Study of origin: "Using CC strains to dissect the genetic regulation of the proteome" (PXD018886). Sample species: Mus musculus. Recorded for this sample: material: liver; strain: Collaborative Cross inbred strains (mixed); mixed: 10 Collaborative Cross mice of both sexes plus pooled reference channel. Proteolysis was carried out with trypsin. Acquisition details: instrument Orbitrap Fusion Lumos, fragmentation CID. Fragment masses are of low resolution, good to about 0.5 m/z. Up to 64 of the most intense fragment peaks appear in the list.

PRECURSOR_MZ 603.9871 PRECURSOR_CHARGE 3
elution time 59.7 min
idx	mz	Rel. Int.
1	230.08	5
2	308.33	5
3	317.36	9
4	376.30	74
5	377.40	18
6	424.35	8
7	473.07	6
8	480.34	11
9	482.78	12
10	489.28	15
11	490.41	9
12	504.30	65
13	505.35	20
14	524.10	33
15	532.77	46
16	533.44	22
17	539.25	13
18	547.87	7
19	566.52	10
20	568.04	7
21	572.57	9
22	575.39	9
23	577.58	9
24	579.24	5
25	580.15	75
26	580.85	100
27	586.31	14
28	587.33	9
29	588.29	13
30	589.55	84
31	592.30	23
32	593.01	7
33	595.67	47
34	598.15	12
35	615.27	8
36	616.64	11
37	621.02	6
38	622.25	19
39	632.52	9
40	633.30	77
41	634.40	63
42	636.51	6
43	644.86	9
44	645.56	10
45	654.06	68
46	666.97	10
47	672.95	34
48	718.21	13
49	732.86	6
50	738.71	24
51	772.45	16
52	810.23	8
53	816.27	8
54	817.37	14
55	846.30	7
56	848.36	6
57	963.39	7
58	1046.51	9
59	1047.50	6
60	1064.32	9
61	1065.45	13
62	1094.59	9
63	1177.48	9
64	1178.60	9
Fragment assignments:
  317.36 y3²⁺
  376.30 y1
  377.40 y1 isotope
  424.35 y5²⁺
  504.30 y2
  505.35 y2 isotope
  532.77 b7²⁺
  580.15 b8-H2O²⁺
  589.55 b8²⁺
  598.15 parent-H2O³⁺
  615.27 y3-H2O
  622.25 b3
  633.30 y3
  644.86 b9-H2O²⁺
  654.06 b9²⁺
  718.21 b10²⁺
  848.36 b5
  963.39 b6
  1046.51 b7-H2O
  1047.50 b7-H2O isotope
  1064.32 b7
  1177.48 b8
  1178.60 b8 isotope
Peptide matches:
  (tmt)-MNFPEDTLEQK(tmt) [very strong, 99%]
Modifications: a TMT 6/10/11-plex tag on the N-terminus and a TMT 6/10/11-plex tag on K11
Monoisotopic mass: 1808.9384 Da
Share of listed intensity explained: 50%
Cleavages seen: 7 of 10
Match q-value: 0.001
Source protein: Medium-chain acyl-CoA ligase ACSF2, mitochondrial (Acsf2, Q8VCW8)
Location: 419-429
Organism: Mus musculus
Measured neutral mass: 1808.939 Da
Termini: one end was not made by the enzyme
Order not fixed by the main ion series: M1-F3, P4-E5